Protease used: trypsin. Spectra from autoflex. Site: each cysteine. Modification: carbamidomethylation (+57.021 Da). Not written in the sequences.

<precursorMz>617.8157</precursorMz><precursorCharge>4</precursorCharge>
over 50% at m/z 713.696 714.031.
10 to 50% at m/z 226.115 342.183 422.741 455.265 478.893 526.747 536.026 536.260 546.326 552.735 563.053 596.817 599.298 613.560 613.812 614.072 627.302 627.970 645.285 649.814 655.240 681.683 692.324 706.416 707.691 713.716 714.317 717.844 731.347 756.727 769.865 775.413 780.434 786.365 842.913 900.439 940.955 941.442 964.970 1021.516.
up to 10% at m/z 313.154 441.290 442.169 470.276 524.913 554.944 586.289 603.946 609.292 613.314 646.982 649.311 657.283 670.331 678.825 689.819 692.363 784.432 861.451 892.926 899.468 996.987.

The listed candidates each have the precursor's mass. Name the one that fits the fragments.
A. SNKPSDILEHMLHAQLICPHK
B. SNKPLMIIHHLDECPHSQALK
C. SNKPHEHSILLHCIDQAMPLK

The answer is B. Matched b and y ions per candidate: 2 for A, 12 for B and 2 for C.

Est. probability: 99%
Marked peaks: 313.154: b3-NH3+, 342.183: int(PLM), 455.265: int(PLMI), 470.276: int(KPLM), 478.893: y12+++, 526.747: y9-NH3++, 546.326: y5+, 613.314: precursor-H2O++++, 613.560: precursor-NH3++++, 613.812: precursor-NH3++++ isotope, 649.311: y11++, 649.814: y11++ isotope, 713.696: y18+++, 714.031: y18+++ isotope, 717.844: y12++, 780.434: y7+, 784.432: b7+, 786.365: y13++, 842.913: y14++, 899.468: y15++, 964.970: y16++, 996.987: b17-NH3++, 1021.516: y17++